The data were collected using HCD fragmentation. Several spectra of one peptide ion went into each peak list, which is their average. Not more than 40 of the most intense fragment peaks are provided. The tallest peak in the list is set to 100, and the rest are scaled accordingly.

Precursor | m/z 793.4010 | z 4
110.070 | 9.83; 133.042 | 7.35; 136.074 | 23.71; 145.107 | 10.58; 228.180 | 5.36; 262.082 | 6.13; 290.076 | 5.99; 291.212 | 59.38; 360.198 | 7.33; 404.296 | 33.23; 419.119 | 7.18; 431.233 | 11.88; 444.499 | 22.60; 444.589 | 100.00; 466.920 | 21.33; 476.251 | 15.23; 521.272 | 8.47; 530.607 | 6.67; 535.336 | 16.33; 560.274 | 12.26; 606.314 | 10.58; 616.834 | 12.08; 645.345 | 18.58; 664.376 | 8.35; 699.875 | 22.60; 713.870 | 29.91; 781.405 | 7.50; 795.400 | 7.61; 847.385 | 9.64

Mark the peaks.
| m/z | ion |
|---|---|
| 291.212 | y1 |
| 404.296 | y2 |
| 535.336 | y3 |
| 664.376 | y4 |
| 360.198 | b2 |
| 431.233 | b3 |
| 560.274 | b4 |
| 847.385 | b7 |
| 616.834 | b9²⁺ |
| 645.345 | b10²⁺ |
| 713.870 | b11²⁺ |
| 476.251 | b11³⁺ |
| 795.400 | b12²⁺ |
| 530.607 | b12³⁺ |
| 606.314 | b14³⁺ |
| 262.082 | int. TC[+57.0215] |
| 290.076 | int. C[+57.0215]E |
| 419.119 | int. C[+57.0215]EE |
| 110.070 | imm H |
| 133.042 | imm C(cam) |
| 136.074 | imm Y |
| 145.107 | tag ion |

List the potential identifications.
#1 [+144.1021]-SQAETGEIK[+144.1021]GHYLNATAGTC[+57.0215]EEMIK[+144.1021] | high

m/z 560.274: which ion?
Ion: b4. m/z: 560.274. Corresponds to the first 4 residues (SQAE), charge 1+.

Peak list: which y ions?
y1, y2, y3 and y4.

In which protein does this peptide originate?
Ribulose bisphosphate carboxylase large chain (rbcL, O03042), residues 228 to 252.